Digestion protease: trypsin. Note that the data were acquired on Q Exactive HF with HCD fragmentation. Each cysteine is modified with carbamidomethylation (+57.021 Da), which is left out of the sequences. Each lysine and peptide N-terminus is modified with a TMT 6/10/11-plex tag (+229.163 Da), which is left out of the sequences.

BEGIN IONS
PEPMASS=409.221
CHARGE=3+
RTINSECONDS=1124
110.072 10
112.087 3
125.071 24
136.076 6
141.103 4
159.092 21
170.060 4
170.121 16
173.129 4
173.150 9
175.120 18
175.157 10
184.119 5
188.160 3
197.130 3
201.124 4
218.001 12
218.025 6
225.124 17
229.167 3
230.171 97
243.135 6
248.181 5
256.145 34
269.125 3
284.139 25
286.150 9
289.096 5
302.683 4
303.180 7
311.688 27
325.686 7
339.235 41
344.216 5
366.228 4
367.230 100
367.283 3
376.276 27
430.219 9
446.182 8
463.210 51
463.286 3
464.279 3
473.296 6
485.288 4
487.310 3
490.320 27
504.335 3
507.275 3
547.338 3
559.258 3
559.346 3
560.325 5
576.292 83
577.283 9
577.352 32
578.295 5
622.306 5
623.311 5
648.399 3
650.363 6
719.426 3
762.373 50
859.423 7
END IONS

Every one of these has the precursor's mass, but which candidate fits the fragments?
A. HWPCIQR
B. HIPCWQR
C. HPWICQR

Result: C, HPWICQR. Matched b and y ions stand at 9 for A, 6 for B and 12 for C.

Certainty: 99%
Fragment ions: Imm-H (110.072); Imm-R-NH3 (112.087); Imm-W (159.092); y1 (175.120); b1++ (184.119); whole tag (230.171); int PW-CO (256.145); int PW (284.139); y2-NH3 (286.150); int CQ (289.096); y2 (303.180); b3++ (325.686); a1 (339.235); b1 (367.230); y6++ (430.219); y3-NH3 (446.182); y3 (463.210); b2 (464.279); y4-NH3 (559.258); y4 (576.292); b3 (650.363); y5 (762.373); y6 (859.423)